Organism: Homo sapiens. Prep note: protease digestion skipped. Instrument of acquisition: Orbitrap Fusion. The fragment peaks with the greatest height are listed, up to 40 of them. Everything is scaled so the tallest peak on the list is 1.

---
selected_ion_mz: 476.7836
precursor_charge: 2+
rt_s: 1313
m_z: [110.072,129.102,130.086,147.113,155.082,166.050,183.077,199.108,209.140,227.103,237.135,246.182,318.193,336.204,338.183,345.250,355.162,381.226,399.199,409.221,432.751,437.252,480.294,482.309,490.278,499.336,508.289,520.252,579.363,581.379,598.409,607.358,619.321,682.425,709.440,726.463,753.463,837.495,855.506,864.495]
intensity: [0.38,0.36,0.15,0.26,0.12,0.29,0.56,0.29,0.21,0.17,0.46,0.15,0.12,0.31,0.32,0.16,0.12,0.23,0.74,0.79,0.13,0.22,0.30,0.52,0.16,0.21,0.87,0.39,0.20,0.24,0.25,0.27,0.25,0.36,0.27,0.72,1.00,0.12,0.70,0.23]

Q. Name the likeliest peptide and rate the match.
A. PEQVVRPK, very high, 98%

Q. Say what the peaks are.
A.
129.102	y1-18
130.086	y1-17
147.113	y1
199.108	a2
227.103	b2
355.162	b3
482.309	y4-17
499.336	y4
581.379	y5-17
598.409	y5
709.440	y6-17
726.463	y6
837.495	y7-18
855.506	y7

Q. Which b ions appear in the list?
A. b2 and b3.

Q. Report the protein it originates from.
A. E3 ubiquitin-protein ligase Praja-2 (PJA2, O43164), residues 310 to 317.

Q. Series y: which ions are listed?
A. y1, y4, y5, y6 and y7.

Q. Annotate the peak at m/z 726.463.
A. That peak, m/z 726.463, is y6: the last 6 residues (QVVRPK), charge 1+.